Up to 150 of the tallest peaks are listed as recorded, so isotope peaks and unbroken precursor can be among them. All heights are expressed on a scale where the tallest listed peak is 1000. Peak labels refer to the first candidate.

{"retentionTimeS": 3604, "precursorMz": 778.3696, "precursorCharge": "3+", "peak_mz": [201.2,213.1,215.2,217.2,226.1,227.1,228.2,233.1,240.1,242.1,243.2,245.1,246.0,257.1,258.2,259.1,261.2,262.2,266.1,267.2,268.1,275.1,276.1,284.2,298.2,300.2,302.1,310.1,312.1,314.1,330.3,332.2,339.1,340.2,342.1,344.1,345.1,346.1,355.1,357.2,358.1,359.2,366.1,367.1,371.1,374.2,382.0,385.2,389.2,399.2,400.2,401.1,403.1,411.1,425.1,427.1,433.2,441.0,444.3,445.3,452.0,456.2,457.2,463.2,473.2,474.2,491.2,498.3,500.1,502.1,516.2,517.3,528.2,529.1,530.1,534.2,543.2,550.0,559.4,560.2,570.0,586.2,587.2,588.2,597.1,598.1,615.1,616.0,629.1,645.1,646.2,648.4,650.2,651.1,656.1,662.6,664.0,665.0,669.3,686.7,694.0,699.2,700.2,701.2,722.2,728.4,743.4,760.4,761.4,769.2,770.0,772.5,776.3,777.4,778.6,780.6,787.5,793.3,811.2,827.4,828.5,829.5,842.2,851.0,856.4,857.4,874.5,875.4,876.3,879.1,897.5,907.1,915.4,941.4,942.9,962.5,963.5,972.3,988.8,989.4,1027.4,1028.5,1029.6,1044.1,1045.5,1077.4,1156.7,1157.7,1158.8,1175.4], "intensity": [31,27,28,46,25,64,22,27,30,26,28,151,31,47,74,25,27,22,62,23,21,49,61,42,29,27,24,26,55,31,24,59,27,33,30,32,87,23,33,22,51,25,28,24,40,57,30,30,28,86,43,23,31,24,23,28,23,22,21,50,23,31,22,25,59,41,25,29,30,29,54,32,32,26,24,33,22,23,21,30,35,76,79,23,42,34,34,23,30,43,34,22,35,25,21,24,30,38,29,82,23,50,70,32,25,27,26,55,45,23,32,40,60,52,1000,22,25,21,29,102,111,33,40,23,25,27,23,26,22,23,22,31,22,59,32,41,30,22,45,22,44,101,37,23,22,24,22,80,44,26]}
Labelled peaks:
275.1: y(2)
374.2: y(3)
445.3: y(4)
516.2: y(5)
776.3: y(7)
875.4: y(8)
962.5: y(9)
664.0: y(12) 2+
851.0: y(15) 2+
245.1: b(2)
358.1: b(3)
686.7: b(11) 2+
257.1: y(2)-H2O
217.2: a(2)
963.5: y(9) isotope
Call: EDIFQQMDHNLSVMEAAVQK
Probability correct: 99%
Mods: none; Chemical formula: C99H157N27O34S2; Backbone bonds with an ion: 11 of 19; Source protein: Probable L-serine dehydratase, alpha chain (sdaAA, O34607); Observed mass: 2332.087 Da; Residues whose order the peaks leave open: E1-D2, F4-Q5, Q6-D8, H9-L11, M14-E15, Q19-K20

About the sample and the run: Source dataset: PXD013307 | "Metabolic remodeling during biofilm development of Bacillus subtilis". The sample was sourced from Bacillus subtilis subsp. subtilis NCIB 3610 = ATCC 6051 = DSM 10. Conditions of this sample: strain: NCIB 3610; material: pellicle biofilm cells; time: 28 h. Peptides were generated by digestion with trypsin. Fragmentation mode: HCD. Fragment tolerance: 0.5 m/z.